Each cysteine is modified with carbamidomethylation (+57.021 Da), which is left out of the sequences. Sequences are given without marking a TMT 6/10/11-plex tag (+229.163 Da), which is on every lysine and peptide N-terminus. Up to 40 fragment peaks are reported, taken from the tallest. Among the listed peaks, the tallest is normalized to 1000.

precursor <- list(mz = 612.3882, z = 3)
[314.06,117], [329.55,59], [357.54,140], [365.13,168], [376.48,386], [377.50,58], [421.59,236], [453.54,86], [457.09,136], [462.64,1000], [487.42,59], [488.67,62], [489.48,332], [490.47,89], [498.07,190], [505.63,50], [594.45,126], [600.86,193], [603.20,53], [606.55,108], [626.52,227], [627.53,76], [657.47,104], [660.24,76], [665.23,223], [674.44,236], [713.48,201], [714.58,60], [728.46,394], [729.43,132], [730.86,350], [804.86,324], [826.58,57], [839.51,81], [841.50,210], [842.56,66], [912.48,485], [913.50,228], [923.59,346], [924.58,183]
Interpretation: SVAIGALAPLSHLK, probability 99%
Theoretical neutral mass: 1834.1446 Da
Error: -1.0 ppm
Matched intensity: 78%
Bonds covered: 10 of 13
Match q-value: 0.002
Protein match: Immunoglobulin superfamily containing leucine-rich repeat protein (Islr, Q6GU68)
Organism: Mus musculus
Neutral mass: 1834.143 Da
Residues whose order the peaks leave open: S1-A3, I4-G5
Peaks accounted for:
mz,ion
376.48,y1
489.48,y2
626.52,y3
314.06,y3++
713.48,y4
357.54,y4++
826.58,y5
923.59,y6
462.64,y6++
498.07,y7++
487.42,b3
657.47,b5
728.46,b6
841.50,b7
421.59,b7++
912.48,b8
457.09,b8++
505.63,b9++
730.86,b13++
606.55,precursor-H2O+++
377.50,y1 13C
490.47,y2 13C
627.53,y3 13C
714.58,y4 13C
729.43,b6 13C
842.56,b7 13C
913.50,b8 13C
924.58,y6 13C

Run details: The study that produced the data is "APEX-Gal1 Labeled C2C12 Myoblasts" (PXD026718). The sample analysed here came from Mus musculus. Conditions of this sample: strain: C2C12; material: myoblast cells; treatment: APEX-galectin-1 proximity labeling; extract: streptavidin enrichment of biotinylated proteins. The enzyme used for digestion was trypsin. These are CID spectra acquired on Orbitrap Fusion. The fragment scans are low resolution (about ±0.5 m/z).